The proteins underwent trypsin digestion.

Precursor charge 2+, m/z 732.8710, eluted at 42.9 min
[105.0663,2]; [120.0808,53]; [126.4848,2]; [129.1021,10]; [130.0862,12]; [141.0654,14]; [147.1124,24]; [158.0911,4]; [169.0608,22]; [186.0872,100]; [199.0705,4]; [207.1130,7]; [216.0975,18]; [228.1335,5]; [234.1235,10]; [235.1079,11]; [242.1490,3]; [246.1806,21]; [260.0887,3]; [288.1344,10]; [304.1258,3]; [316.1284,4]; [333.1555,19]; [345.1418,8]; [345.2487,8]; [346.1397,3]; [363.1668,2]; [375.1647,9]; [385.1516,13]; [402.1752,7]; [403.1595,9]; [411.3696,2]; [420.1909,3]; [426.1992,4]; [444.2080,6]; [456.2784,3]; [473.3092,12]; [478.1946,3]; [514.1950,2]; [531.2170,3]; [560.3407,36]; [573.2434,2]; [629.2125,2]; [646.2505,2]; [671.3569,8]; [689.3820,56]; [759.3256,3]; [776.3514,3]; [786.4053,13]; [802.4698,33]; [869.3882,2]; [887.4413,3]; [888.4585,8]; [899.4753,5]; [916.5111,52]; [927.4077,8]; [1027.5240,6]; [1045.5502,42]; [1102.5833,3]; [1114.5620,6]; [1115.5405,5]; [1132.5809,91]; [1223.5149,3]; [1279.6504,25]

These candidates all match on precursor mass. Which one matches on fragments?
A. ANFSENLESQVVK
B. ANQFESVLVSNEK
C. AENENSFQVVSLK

ANFSENLESQVVK, listed as A. A count of matched b and y ions gives 15 for A, 5 for B and 1 for C.

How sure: 0.99
Peak labels: 186.0872 is b2 | 1132.5809 is y10 | 689.3820 is y6 | 120.0808 is immonium F | 916.5111 is y8 | 1045.5502 is y9 | 560.3407 is y5 | 802.4698 is y7 | 1279.6504 is y11 | 147.1124 is y1 | 169.0608 is b2-NH3 | 246.1806 is y2 | 333.1555 is b3 | 216.0975 is internal SQ | 130.0862 is y1-NH3 | 473.3092 is y4 | 235.1079 is internal FS | 129.1021 is y1-H2O | 403.1595 is b4-NH3 | 345.2487 is y3 | 345.1418 is internal ESQ | 402.1752 is b4-H2O | 207.1130 is internal FS-CO | 1114.5620 is y10-H2O | 444.2080 is internal SENL | 228.1335 is internal NL | 899.4753 is y8-NH3 | 158.0911 is a2 | 316.1284 is b3-NH3 | 531.2170 is b5-H2O | 478.1946 is internal NFSE | 420.1909 is b4 | 776.3514 is b7 | 456.2784 is y4-NH3 | 759.3256 is b7-NH3 | 646.2505 is b6-NH3